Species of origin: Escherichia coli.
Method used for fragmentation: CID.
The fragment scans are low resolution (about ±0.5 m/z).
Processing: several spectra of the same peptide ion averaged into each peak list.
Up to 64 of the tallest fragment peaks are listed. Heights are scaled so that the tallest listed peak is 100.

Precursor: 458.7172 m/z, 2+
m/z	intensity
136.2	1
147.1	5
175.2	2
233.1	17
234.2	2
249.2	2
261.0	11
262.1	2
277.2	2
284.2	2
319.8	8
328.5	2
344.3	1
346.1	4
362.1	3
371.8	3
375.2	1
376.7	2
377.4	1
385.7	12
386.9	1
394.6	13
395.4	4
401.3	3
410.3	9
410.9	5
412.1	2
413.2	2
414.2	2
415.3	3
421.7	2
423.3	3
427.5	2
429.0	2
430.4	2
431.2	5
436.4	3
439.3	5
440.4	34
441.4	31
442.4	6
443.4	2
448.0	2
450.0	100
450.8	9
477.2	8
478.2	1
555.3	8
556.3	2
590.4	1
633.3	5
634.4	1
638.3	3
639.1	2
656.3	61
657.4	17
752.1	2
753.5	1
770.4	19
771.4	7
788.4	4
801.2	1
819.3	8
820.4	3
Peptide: PYTDRHQ
Match probability: 99%
Theoretical neutral mass: 915.4199 Da; Intensity explained: 71%; Cleavages seen: 6 of 6; Source protein: Small ribosomal subunit protein bS18 (rpsR, P0A7T7); Organism: Escherichia coli; Stretches of unproven order: none
Assigned peaks:
136.2	1	?
147.1	5	y1
175.2	2	?
233.1	17	a2
234.2	2	?
249.2	2	?
261.0	11	b2
262.1	2	?
277.2	2	?
284.2	2	y2
319.8	8	y5-H2O(2+)
328.5	2	?
344.3	1	?
346.1	4	?
362.1	3	b3
371.8	3	?
375.2	1	?
376.7	2	?
377.4	1	?
385.7	12	b6(2+)
386.9	1	?
394.6	13	?
395.4	4	?
401.3	3	?
410.3	9	y6(2+)
410.9	5	?
412.1	2	?
413.2	2	?
414.2	2	?
415.3	3	?
421.7	2	?
423.3	3	y3-NH3
427.5	2	?
429.0	2	?
430.4	2	?
431.2	5	?
436.4	3	?
439.3	5	?
440.4	34	y3
441.4	31	?
442.4	6	?
443.4	2	?
448.0	2	?
450.0	100	p-H2O(2+)
450.8	9	?
477.2	8	b4
478.2	1	b4+i
555.3	8	y4
556.3	2	y4+i
590.4	1	?
633.3	5	b5
634.4	1	b5+i
638.3	3	y5-H2O
639.1	2	?
656.3	61	y5
657.4	17	y5+i
752.1	2	?
753.5	1	?
770.4	19	b6
771.4	7	b6+i
788.4	4	?
801.2	1	?
819.3	8	y6
820.4	3	y6+i